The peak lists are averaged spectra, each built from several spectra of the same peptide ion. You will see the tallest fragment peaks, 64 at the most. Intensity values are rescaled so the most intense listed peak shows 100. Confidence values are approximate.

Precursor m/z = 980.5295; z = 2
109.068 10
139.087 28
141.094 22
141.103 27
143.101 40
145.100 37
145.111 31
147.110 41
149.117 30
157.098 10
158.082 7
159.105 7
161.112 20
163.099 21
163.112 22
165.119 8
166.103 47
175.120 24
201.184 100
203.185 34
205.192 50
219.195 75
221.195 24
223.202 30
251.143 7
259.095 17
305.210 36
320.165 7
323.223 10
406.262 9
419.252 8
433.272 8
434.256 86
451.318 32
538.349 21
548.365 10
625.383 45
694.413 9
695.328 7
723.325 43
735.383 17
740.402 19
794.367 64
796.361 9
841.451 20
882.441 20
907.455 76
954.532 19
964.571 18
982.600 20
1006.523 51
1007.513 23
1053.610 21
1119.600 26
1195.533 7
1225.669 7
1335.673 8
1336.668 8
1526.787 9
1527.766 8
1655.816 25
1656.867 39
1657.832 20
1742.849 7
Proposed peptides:
1. (itraq8)-EC(cam)EAIVLTDSSK(itraq8), 0.99
Modifications: an iTRAQ 8-plex tag on the N-terminus, carbamidomethylation on C2 and an iTRAQ 8-plex tag on K12
Calculated mass: 1959.0444 Da
Explained intensity: 38%
Backbone bonds with an ion: 10 of 11
Protein's organism: Escherichia coli
Fragment ions: 434.256 is b1 | 907.455 is b5 | 794.367 is b4 | 1006.523 is b6 | 625.383 is y3 | 723.325 is b3 | 305.210 is cleaved tag | 451.318 is y1 | 1119.600 is b7 | 1007.513 is b6 M+1 | 538.349 is y2 | 1053.610 is y7 | 841.451 is y5 | 954.532 is y6 | 740.402 is y4 | 406.262 is a1 | 1526.787 is y11 | 1527.766 is y11 M+1 | 1336.668 is b9 M+1 | 1335.673 is b9 | 695.328 is a3

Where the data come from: The material is from Escherichia coli. The technique used to fragment the peptides was HCD.